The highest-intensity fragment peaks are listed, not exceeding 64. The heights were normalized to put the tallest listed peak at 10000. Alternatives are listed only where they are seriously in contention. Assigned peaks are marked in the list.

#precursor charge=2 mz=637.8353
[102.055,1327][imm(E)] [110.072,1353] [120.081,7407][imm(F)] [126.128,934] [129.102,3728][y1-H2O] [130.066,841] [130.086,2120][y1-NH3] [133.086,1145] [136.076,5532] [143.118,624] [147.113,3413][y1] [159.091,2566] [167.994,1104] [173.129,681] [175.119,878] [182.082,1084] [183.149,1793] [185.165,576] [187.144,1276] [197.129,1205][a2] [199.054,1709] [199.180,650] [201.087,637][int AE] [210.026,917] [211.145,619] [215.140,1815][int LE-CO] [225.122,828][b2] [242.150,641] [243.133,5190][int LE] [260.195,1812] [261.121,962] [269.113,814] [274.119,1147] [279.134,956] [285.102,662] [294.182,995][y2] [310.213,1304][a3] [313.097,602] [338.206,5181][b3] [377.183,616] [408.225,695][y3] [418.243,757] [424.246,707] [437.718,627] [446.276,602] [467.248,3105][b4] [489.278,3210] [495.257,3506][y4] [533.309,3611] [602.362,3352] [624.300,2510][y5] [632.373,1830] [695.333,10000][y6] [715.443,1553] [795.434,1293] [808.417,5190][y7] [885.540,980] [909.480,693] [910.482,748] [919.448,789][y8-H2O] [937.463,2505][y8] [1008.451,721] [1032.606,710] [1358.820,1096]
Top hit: [-17.0265]-QLLEIAESNFK (prob. 0.99)
Modified residues: cyclisation to pyroglutamate on the N-terminus
Chemical formula: C58H91N13O19
Calculated monoisotopic mass: 1273.6554 Da
Error: +0.5 ppm
Bonds covered: 9 of 10
From protein: Ankyrin repeat domain-containing protein 42 (Ankrd42, Q3V096)
Residues: 409-419
Species: Mus musculus
Observed mass: 1273.656 Da

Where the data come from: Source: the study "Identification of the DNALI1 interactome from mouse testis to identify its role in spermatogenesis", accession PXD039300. The sample under study is from Mus musculus. Sample conditions: material: testis; genotype: wild type; treatment: anti-DNALI1 immunoprecipitation; extract: anti-DNALI1 immunoprecipitate; method: Orbitrap Fusion HCD DDA. The proteins were cleaved with trypsin. Fragment peaks have been charge-reduced to 1+ wherever their charge could be determined.